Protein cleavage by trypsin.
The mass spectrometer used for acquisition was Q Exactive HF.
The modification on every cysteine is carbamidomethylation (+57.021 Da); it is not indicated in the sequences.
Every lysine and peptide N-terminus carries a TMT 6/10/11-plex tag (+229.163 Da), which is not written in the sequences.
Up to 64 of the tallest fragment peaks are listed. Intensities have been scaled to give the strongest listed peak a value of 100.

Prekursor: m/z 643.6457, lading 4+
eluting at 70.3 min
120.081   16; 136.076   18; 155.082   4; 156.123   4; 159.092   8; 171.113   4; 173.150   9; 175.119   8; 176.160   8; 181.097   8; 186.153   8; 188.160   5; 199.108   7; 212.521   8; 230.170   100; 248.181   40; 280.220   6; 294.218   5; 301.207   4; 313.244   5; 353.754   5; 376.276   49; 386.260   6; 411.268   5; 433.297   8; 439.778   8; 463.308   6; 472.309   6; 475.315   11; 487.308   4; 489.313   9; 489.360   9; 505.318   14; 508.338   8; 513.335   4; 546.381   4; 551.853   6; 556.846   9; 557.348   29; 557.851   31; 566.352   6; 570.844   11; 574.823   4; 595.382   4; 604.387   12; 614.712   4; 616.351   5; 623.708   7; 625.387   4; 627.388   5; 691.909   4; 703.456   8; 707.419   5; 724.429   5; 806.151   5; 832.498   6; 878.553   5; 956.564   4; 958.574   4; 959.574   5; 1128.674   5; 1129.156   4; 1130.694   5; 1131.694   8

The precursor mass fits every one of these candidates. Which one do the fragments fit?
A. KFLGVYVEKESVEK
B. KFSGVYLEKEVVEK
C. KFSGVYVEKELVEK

B

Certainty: near certain
Explained peaks: 120.081 [Imm-F], 136.076 [Imm-Y], 230.170 [intact tag], 294.218 [b1++], 376.276 [y1+], 411.268 [b3++], 439.778 [b4++], 487.308 [y2-H2O+], 489.313 [b5++], 505.318 [y2+], 570.844 [b6++], 595.382 [y6++], 604.387 [y3+], 616.351 [internal EKE], 623.708 [b10+++], 627.388 [b7++], 691.909 [b8++], 703.456 [y4+], 832.498 [y5+], 878.553 [b4+]